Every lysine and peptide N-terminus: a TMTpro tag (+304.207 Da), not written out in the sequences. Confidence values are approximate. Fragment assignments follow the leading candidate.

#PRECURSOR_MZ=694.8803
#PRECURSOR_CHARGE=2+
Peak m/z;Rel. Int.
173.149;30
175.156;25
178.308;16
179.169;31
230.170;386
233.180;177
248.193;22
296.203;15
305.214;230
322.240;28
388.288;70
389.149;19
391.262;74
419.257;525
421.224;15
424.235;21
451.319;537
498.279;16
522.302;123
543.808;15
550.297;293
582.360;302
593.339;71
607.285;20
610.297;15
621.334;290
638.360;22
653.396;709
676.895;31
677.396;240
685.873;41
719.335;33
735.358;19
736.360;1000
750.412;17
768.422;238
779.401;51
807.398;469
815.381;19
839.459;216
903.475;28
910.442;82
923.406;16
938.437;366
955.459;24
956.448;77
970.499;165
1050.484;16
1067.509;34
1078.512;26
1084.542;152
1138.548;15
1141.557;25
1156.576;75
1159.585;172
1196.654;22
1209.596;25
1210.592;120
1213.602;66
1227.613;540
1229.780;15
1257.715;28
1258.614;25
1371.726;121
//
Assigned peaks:
b4	736.360
y3	653.396
y1	451.319
b1	419.257
b5	807.398
b6	938.437
y2	582.360
b2	550.297
b3	621.334
y4	768.422
whole tag	305.214
y5	839.459
y6	970.499
a2	522.302
a6	910.442
a1	391.262
a3	593.339
a5	779.401
precursor-H2O++	685.873
b4-NH3	719.335
internal MADA	389.149
y4-H2O	750.412
Potential peptides:
1. NMADAMK	confident, 99%
Calculated monoisotopic mass: 1387.7449 Da; Mass error: +0.8 ppm; Matched intensity: 67%; Backbone bonds with an ion: 6 of 6; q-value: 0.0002; Observed mass: 1387.746 Da

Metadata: Material from Mus musculus was analysed. Sample details: strain: C57BL/6J; genotype: wild type; mixed in run: ages 6, 15, 24 and 30 months. Digestion: trypsin. These spectra were measured on Orbitrap Fusion Lumos.